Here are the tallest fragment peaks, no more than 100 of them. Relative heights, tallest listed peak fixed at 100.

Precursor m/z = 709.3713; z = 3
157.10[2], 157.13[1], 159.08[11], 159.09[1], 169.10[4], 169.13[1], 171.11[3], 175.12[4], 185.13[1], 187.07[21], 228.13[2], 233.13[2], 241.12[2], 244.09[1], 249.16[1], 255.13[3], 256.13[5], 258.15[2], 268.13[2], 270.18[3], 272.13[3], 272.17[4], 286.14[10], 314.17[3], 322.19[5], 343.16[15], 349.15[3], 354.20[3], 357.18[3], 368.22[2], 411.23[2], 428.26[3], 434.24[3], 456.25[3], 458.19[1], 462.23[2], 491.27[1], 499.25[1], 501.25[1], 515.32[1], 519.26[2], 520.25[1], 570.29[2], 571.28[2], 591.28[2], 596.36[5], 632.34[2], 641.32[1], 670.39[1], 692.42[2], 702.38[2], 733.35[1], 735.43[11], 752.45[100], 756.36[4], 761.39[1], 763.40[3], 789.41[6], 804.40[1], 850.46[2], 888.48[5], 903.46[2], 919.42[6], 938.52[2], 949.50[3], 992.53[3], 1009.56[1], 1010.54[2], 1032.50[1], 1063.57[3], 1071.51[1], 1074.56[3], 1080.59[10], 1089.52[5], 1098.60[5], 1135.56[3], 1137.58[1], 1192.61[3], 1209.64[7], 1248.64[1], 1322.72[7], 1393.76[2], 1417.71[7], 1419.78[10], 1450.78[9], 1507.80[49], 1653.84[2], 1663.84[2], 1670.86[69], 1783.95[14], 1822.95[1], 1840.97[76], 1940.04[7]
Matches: {"DAVGLYGGAIEAAADPQVRPR": "99%"}
PTMs: none
Formula: C92H148N28O30
Theoretical neutral mass: 2125.0916 Da
Intensity explained: 76%
Bond coverage: 16 of 20
Protein match: 27 kDa antigen Cfp30B (SRIMR7_36310, A0ABY3ZE21)
Measured neutral mass: 2125.092 Da
Order taken from the database: D1-A2, P16-R19
Explained peaks: y1 at 175.12, y2 at 272.17, y6 at 752.45, y7(2+) at 434.24, y8 at 938.52, y9 at 1009.56, y10 at 1080.59, y11 at 1209.64, y12 at 1322.72, y13 at 1393.76, y14 at 1450.78, y15 at 1507.80, y16 at 1670.86, y17 at 1783.95, y18 at 1840.97, y19 at 1940.04, b2 at 187.07, b3 at 286.14, b4 at 343.16, b5 at 456.25, b8 at 733.35, y6-NH3 at 735.43, y6-NH3(2+) at 368.22, y7-NH3 at 850.46, y9-NH3 at 992.53, y10-NH3 at 1063.57, y11-NH3 at 1192.61, y16-NH3 at 1653.84, y18-H2O at 1822.95, b3-H2O at 268.13, a2 at 159.08, a3 at 258.15, int. VG at 157.10, int. AI-CO at 157.13, int. AV at 171.11, int. AI at 185.13, int. QV at 228.13, int. EAA at 272.13, int. YGGA at 349.15

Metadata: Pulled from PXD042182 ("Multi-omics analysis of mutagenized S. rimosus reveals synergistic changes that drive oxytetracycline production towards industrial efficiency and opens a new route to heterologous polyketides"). Material from Streptomyces rimosus subsp. rimosus was analysed. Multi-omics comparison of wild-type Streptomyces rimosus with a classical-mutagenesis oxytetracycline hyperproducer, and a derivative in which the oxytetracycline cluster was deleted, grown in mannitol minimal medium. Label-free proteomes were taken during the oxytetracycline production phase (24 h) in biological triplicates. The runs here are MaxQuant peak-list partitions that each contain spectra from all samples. Sample conditions: material: cells. Proteins were subjected to digestion with trypsin. Data acquired on Q Exactive HF. The peak lists were processed by MaxQuant, which moves fragments of known charge to their 1+ m/z.